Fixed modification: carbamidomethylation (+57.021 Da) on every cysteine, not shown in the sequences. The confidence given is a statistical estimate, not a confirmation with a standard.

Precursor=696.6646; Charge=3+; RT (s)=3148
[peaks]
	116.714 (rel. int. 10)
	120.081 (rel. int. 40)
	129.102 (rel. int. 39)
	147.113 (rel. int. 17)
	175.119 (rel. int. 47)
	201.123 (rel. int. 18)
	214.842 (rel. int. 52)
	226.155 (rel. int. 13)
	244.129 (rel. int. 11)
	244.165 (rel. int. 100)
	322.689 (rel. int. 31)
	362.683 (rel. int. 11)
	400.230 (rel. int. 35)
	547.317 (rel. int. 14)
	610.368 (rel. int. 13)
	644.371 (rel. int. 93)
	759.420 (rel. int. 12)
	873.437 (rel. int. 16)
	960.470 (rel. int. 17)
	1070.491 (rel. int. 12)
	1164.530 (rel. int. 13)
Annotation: 175.119 -> y1 +R | 547.317 -> y5 | 644.371 -> y6 +P | 322.689 -> y6(2+) | 873.437 -> y8 +DN | 960.470 -> y9 +S | 244.129 -> b3 +SGV | 400.230 -> b4 +R | 610.368 -> b6 +PL
Proposed sequence: SGVRPLCNDESDNPSAITR
Confidence in the match: good
Alternative assignments: none found
PTMs: only the fixed ones
Theoretical neutral mass: 2086.9702 Da
Mass error: +0.9 ppm
Intensity explained: 45%
Backbone bonds with an ion: 8 of 18
Precursor neutral mass: 2086.972 Da
Termini: one end was not made by the enzyme

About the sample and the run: Peptides were produced with trypsin as the protease. Note that the instrument was Q Exactive HF.